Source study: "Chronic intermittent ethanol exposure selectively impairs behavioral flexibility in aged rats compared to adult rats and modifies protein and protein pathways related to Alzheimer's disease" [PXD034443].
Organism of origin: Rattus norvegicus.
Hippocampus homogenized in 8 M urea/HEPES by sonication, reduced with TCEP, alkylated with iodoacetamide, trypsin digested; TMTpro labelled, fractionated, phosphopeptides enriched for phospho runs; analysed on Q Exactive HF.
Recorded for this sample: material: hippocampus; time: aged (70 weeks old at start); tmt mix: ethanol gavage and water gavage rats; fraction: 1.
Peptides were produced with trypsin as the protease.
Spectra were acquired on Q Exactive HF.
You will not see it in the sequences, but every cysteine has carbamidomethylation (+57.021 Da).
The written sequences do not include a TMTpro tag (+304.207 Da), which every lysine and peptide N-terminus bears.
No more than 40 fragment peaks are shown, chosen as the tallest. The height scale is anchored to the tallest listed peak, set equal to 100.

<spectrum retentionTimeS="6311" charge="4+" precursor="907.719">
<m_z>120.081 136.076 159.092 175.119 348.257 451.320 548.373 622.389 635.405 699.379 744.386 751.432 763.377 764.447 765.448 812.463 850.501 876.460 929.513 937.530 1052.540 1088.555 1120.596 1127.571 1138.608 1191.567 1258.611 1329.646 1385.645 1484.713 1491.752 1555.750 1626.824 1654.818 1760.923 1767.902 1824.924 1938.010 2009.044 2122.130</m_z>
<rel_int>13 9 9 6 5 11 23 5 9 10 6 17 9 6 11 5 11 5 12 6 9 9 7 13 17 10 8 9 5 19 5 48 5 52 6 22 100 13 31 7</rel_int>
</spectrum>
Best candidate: EAPADM[Oxidation]GAHQGVAVLGIALIAMGEEIGAEM[Oxidation]ALR, 0.90
Modifications: oxidation on M6 and oxidation on M30
Molecular formula: C149[13C]7H260N40[15N]2O50S3
Matched intensity: 67%
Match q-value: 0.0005
Protein's organism: Rattus norvegicus
Stretches of unproven order: E1-G11, I20-M22, G23-E25, G27-L32
Interpreted peaks: 175.119 = y1; 699.379 = y7-64; 763.377 = y7; 812.463 = y8-64; 876.460 = y8; 1127.571 = y11-64; 1191.567 = y11; 1258.611 = y12-64; 1329.646 = y13-64; 1385.645 = b11; 1484.713 = b12; 1491.752 = b13-64; 1555.750 = b13; 1626.824 = a14; 1654.818 = b14; 1760.923 = b16-64; 1767.902 = b15; 1824.924 = b16; 1938.010 = b17; 2009.044 = b18; 2122.130 = b19